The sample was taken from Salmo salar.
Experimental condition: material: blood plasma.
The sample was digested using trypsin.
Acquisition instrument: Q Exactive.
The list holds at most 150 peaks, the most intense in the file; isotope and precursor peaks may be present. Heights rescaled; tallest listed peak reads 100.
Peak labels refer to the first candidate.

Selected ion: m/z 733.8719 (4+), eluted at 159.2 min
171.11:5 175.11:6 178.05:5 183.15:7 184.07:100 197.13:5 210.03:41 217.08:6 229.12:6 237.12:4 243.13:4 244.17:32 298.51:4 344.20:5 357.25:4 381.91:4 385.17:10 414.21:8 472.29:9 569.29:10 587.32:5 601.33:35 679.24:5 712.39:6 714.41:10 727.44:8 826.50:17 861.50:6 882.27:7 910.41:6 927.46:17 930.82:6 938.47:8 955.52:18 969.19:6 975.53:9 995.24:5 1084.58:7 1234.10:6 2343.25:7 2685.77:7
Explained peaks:
b2 217.08
y2 244.17
y3 357.25
y6 727.44
y7 826.50
y9 1084.58
Top hit: TDTYNWLLC(cam)PTGEALIEEVELQLPK
Match probability: 0.90
Modified residues: carbamidomethylation on C9
Chemical formula: C132H206N30O43S
Calculated monoisotopic mass: 2931.4576 Da
Mass error: +0.3 ppm
Explained intensity: 16%
Backbone bonds with an ion: 6 of 24
Precursor neutral mass: 2931.458 Da
Stretches of unproven order: T1-D2, T3-I16, E20-Q22, P24-K25